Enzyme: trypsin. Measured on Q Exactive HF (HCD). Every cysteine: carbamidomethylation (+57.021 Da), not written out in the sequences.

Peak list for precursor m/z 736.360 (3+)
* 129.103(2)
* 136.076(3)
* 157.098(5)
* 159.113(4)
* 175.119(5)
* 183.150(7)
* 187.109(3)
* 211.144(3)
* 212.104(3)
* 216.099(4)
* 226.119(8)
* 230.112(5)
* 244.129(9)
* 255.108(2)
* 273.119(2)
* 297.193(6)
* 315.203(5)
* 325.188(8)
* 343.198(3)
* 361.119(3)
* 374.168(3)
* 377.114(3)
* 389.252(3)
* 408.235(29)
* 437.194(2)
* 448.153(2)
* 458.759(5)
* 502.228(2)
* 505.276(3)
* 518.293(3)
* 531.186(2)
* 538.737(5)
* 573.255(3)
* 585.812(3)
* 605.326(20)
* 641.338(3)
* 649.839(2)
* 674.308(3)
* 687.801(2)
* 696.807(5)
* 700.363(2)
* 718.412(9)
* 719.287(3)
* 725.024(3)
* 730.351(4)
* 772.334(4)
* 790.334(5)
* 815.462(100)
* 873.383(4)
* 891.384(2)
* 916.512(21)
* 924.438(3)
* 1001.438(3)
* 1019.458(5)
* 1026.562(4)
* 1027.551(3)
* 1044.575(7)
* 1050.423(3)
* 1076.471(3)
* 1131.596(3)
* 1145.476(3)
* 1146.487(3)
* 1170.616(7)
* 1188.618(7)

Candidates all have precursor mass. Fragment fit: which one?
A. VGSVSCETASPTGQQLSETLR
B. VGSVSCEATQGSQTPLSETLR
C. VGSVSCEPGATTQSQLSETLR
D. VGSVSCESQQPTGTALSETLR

Selected: B, VGSVSCEATQGSQTPLSETLR. Match counts for b and y ions: 9 for A, 19 for B, 10 for C and 8 for D.

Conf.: high
Interpreted peaks: y(7) = 815.46 | y(7)^2+ = 408.24 | y(8) = 916.51 | y(5) = 605.33 | y(6) = 718.41 | b(3) = 244.13 | b(4)-H2O = 325.19 | b(3)-H2O = 226.12 | y(11) = 1188.62 | y(11)-H2O = 1170.62 | y(9) = 1044.58 | internal PL-CO = 183.15 | y(8)^2+ = 458.76 | internal TQ = 230.11 | b(2) = 157.10 | b(10) = 1019.46 | b(8) = 790.33 | a(4) = 315.20 | y(1) = 175.12 | internal SV-CO = 159.11 | y(9)-H2O = 1026.56 | b(8)-H2O = 772.33 | b(9)-H2O = 873.38 | prec-H2O^3+ = 730.35 | internal SQ = 216.10 | y(17)-NH3^2+ = 924.44 | b(4) = 343.20 | b(10)-H2O = 1001.44 | y(3) = 389.25 | internal TQGS = 374.17 | y(9)-NH3 = 1027.55 | b(11) = 1076.47 | internal PL = 211.14 | y(4) = 518.29 | internal SV = 187.11 | y(10) = 1131.60 | internal SCE = 377.11 | b(12)-NH3 = 1146.49 | y(11)-H2O^2+ = 585.81 | b(12)-H2O = 1145.48 | internal TQ-H2O = 212.10 | internal CEA = 361.12 | internal SCEA = 448.15 | internal QGS-H2O = 255.11 | b(9) = 891.38 | a(2) = 129.10 | internal QGS = 273.12 | y(13)-H2O^2+ = 700.36 | y(12)-H2O^2+ = 649.84